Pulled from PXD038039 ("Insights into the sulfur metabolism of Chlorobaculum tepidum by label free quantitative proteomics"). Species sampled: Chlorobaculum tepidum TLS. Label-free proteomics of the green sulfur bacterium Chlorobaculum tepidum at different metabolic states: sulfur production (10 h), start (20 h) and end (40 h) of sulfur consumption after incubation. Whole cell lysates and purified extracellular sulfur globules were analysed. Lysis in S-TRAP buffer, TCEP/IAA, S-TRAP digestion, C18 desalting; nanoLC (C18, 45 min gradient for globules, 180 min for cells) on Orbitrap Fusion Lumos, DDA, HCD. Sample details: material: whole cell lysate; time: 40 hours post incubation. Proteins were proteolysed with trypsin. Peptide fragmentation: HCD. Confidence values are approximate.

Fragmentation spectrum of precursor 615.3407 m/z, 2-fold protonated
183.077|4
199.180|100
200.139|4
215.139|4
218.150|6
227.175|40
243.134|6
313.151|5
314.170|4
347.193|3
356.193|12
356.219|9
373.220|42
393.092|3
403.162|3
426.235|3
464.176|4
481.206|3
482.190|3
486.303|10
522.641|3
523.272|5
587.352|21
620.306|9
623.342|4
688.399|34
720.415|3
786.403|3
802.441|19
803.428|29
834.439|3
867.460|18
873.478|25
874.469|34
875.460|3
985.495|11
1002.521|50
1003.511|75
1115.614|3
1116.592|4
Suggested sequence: LIEAN[Deamidated]TTIPTR
Match probability: 99%
Chemical formula: C53H92N14O19 | Mass error: +0.4 ppm | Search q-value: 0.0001 | Protein match: Chaperone protein DnaK (dnaK, Q8KEP3) | Protein's organism: Chlorobaculum tepidum | Precursor neutral mass: 1228.667 Da | Order not shown by the fragments: P9-R11
Peaks accounted for:
  373.220 y3
  486.303 y4
  587.352 y5
  688.399 y6
  803.428 y7
  874.469 y8
  1003.511 y9
  1116.592 y10
  227.175 b2
  356.219 b3
  356.193 y3-NH3
  786.403 y7-NH3
  985.495 y9-H2O
  199.180 a2
  215.139 int. TI
  243.134 int. IE
  314.170 int. IEA